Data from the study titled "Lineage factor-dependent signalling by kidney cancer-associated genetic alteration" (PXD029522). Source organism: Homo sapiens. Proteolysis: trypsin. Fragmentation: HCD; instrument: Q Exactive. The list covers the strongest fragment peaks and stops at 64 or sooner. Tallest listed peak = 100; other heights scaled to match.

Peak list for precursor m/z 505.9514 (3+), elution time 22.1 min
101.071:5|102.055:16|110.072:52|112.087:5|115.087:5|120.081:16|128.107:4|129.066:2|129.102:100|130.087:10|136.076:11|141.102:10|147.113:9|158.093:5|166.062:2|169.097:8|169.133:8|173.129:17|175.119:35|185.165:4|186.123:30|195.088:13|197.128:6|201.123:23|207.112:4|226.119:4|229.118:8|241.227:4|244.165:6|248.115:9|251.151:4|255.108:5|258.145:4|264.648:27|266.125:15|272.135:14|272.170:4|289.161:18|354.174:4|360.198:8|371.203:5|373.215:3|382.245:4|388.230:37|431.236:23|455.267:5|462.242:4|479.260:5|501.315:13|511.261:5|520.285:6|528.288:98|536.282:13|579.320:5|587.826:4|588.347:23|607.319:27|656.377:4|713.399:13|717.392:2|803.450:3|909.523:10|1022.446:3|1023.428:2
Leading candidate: DLIHGAPVGKPAANR - 0.99
Modifications: none
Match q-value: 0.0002
Species: Homo sapiens
Measured neutral mass: 1514.832 Da
Residues the ladder does not order: D1-L2, P7-V8
Fragment assignments: 175.119 is y1 | 289.161 is y2 | 360.198 is y3 | 431.236 is y4 | 528.288 is y5 | 264.648 is y5++ | 656.377 is y6 | 713.399 is y7 | 909.523 is y9 | 455.267 is y9++ | 587.826 is y12++ | 229.118 is b2 | 479.260 is b4 | 536.282 is b5 | 607.319 is b6 | 158.093 is y1-NH3 | 272.135 is y2-NH3 | 511.261 is y5-NH3 | 201.123 is a2 | 579.320 is a6 | 101.071 is internal GA-CO | 129.066 is internal GA | 141.102 is internal AP-CO | 169.097 is internal AP | 169.133 is internal PV-CO | 186.123 is internal GK | 195.088 is internal HG | 197.128 is internal PV | 226.119 is internal GAP | 251.151 is internal IH | 266.125 is internal HGA | 354.174 is internal PAAN | 382.245 is internal PVGK | 110.072 is imm H | 112.087 is imm R-NH3